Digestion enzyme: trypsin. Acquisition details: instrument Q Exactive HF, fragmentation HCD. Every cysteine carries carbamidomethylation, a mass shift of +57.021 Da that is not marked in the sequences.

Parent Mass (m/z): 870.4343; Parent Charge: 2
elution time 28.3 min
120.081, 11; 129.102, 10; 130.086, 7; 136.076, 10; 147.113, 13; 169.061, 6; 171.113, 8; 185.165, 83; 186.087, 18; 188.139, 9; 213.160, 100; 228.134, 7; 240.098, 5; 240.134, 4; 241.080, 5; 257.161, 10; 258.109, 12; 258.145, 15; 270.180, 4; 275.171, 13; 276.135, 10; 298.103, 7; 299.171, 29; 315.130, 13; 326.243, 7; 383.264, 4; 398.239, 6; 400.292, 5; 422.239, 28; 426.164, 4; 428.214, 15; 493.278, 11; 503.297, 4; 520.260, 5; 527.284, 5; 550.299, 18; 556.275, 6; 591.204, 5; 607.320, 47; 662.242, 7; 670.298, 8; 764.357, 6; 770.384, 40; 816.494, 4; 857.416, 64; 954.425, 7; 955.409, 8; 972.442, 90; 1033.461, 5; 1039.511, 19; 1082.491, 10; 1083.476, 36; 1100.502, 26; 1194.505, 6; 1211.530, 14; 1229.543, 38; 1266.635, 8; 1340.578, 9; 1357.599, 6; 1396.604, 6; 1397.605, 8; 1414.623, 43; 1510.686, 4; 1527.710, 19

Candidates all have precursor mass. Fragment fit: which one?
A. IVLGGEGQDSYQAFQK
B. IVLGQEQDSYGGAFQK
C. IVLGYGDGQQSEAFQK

B fits best. The number of matched b and y ions is 11 for A, 18 for B and 11 for C.

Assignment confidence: firm
Assigned peaks: y1 at 147.11 | y2 at 275.17 | y3 at 422.24 | y4 at 493.28 | y5 at 550.30 | y6 at 607.32 | y7 at 770.38 | y8 at 857.42 | y9 at 972.44 | y10 at 1100.50 | y11 at 1229.54 | y12 at 1357.60 | y13 at 1414.62 | y14 at 1527.71 | y14++ at 764.36 | b2 at 213.16 | b3 at 326.24 | b4 at 383.26 | y1-H2O at 129.10 | y1-NH3 at 130.09 | y2-H2O at 257.16 | y2-NH3 at 258.15 | y9-H2O at 954.43 | y9-NH3 at 955.41 | y10-H2O at 1082.49 | y10-NH3 at 1083.48 | y11-H2O at 1211.53 | y12-NH3 at 1340.58 | y12-H2O++ at 670.30 | y13-H2O at 1396.60 | y13-NH3 at 1397.61 | y14-NH3 at 1510.69 | a2 at 185.17 | LG internal at 171.11 | GQ internal at 186.09 | QE-H2O internal at 240.10 | QE internal at 258.11 | VLG internal at 270.18 | FQ internal at 276.14 | LGQ internal at 299.17 | GQE internal at 315.13 | VLGQ internal at 398.24 | LGQE internal at 428.21 | imm(F) at 120.08 | imm(Y) at 136.08